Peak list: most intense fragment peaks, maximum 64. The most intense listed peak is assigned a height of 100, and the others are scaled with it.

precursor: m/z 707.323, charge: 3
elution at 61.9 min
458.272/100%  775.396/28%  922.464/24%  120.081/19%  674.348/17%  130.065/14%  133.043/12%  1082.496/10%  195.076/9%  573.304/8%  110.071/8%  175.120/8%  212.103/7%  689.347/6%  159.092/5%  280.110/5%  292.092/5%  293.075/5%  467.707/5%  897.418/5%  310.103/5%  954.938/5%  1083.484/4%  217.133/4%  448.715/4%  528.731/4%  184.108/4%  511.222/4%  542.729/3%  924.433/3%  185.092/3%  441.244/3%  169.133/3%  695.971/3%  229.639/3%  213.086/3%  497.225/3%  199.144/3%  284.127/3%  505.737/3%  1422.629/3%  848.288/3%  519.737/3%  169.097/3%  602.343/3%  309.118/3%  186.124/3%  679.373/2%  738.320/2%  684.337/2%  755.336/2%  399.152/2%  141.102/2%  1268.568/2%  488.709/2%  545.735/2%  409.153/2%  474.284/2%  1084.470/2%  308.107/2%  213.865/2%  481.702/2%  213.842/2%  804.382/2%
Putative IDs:
1. NPDADK(+57.02)GPWC(+57.02)FTTDPSVR 75%
Precursor neutral mass: 2118.947 Da
Fragment assignments: 120.08 imm. F; 133.04 imm. C(cam); 159.09 imm. W; 175.12 y1; 184.11 a2; 185.09 int PS; 195.08 b2-NH3; 212.10 b2; 213.09 int PD; 229.64 y4 2+; 280.11 int C(+57.02)F-CO; 284.13 int PDA; 308.11 int C(+57.02)F; 309.12 b3-H2O; 310.10 b3-NH3; 399.15 int PDAD; 409.15 int C(+57.02)FT; 441.24 y4-NH3; 458.27 y4; 511.22 b9-NH3 2+; 519.74 b9 2+; 573.30 y5; 674.35 y6; 755.34 b7; 775.40 y7; 804.38 y13 2+; 897.42 y15 2+; 922.46 y8; 954.94 y16 2+; 1082.50 y9; 1268.57 y10

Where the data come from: Sample species: Homo sapiens. Sample conditions: material: synovial fluid; clinical group: knee osteoarthritis. Cleavage enzyme: trypsin. How were the spectra acquired? On Q Exactive HF-X, using HCD.